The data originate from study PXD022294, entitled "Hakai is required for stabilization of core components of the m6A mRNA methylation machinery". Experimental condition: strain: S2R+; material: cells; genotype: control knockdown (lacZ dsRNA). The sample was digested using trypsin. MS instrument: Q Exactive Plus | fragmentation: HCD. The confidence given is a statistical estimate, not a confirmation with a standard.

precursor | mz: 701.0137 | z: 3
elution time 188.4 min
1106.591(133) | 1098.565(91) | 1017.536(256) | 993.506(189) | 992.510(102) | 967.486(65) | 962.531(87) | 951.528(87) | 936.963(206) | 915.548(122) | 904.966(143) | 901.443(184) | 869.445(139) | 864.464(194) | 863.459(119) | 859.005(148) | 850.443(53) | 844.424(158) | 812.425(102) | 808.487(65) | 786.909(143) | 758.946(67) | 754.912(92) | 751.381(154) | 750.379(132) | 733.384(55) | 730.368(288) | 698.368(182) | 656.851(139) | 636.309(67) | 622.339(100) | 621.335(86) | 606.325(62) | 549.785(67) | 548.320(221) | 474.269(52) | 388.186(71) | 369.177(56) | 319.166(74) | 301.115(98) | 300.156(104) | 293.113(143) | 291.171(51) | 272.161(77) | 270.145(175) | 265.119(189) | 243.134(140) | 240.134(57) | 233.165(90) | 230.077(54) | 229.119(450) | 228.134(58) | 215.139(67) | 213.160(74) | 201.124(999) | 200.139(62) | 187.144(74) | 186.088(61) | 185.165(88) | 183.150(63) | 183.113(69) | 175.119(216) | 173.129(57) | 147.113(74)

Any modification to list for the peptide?
Yes, it bears oxidation on M7 and oxidation on M10.

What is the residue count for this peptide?
Number of residues: 18.

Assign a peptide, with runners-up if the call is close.
DLANDIM[+15.9949]TLM[+15.9949]SSTKPYLR (confidence 0.99)

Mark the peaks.
175.119 y1+, 186.088 internal AN, 187.144 internal TL-CO, 201.124 a2+, 215.139 internal TL, 229.119 b2+, 230.077 internal ND, 272.161 a3+, 300.156 b3+, 301.115 internal AND, 548.320 y4+, 549.785 y9++, 606.325 y10++, 656.851 y11++, 698.368 y12-CH4SO++, 730.368 y12++, 754.912 y13-CH4SO++, 786.909 y13++, 812.425 y14-CH4SO++, 844.424 y14++, 869.445 y15-CH4SO++, 901.443 y15++, 904.966 y16-CH4SO++, 936.963 y16++, 951.528 y8+, 993.506 y17++, 1098.565 y9+

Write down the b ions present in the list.
b2 and b3.

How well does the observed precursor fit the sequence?
The calculated m/z equals 701.0150; accordingly, the error equals -1.8 ppm.